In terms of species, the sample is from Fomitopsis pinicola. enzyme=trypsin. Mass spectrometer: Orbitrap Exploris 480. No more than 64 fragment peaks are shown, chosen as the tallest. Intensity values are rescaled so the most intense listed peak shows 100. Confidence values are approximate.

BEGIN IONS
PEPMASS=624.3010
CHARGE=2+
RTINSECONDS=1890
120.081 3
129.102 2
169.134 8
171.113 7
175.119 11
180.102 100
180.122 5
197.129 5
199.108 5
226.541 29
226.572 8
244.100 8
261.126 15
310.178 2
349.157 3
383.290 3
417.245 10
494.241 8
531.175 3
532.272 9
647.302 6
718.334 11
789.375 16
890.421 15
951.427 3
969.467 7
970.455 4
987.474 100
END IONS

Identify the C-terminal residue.
Arginine, i.e. R.

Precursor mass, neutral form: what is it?
1246.587 Da, where the mass equals 2 times (m/z − 1.00728).

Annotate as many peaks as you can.
int(PT-28) = 171.113 | y1 = 175.119 | b2-64 = 197.129 | int(PT) = 199.108 | b2 = 261.126 | y3 = 417.245 | y9(2+) = 494.241 | y4 = 532.272 | y5 = 647.302 | y6 = 718.334 | y7 = 789.375 | y8 = 890.421 | y9-18 = 969.467 | y9-17 = 970.455 | y9 = 987.474

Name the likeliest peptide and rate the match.
- LM[Oxidation]PTAADDLER - almost certain

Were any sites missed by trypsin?
None present.

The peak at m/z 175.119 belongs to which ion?
That's y1 at m/z 175.119, in other words the last residue (R), charge 1+.